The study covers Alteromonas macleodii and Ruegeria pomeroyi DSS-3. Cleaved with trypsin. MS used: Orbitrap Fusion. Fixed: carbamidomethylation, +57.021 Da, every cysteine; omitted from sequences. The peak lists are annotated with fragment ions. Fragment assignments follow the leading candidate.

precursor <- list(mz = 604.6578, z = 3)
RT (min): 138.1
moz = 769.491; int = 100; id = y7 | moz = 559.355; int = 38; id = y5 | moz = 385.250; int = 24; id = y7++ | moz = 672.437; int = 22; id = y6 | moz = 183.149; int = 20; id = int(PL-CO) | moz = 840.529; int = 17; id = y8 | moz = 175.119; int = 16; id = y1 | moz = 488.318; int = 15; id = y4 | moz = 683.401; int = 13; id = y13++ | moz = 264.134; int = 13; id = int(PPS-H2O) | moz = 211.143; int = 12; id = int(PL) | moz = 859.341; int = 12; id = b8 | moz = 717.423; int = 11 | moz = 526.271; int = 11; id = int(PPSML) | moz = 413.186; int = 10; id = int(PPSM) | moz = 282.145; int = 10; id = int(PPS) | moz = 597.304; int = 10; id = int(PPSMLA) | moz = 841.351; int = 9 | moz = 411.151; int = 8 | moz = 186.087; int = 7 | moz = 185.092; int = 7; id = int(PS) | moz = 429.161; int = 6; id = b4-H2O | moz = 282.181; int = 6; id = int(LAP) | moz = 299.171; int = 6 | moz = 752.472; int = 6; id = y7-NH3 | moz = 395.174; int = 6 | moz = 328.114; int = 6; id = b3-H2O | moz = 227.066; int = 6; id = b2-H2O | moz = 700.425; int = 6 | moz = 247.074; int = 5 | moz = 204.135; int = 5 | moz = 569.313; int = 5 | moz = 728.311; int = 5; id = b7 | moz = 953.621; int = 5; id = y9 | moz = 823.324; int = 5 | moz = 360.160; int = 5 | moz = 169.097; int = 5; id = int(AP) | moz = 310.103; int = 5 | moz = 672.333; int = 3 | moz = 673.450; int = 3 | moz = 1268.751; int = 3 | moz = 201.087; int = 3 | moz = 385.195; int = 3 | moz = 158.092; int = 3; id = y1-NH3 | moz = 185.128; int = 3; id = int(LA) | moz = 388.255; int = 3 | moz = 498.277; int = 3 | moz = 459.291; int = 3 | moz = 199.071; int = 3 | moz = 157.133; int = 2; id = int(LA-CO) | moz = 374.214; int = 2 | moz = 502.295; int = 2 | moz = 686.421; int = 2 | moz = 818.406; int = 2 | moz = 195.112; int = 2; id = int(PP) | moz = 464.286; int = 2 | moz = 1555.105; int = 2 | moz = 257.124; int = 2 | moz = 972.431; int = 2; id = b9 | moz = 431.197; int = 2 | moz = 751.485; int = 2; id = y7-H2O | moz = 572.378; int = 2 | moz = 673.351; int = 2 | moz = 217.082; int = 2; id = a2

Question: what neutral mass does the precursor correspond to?
It is 1810.952 Da, since (m/z − 1.00728) × 3 gives that value.

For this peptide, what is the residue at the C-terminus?
R = arginine.

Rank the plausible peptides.
EDTTPPSMLAPLASLLR
Match confidence: 99%
Likely interfering peptide: MDLIAQLEAEQIAALGK (3+, m/z 605.33): y2 204.135, b2 247.074, b3 360.160, y4 388.255, y5 459.291, y6 572.378, b6 672.333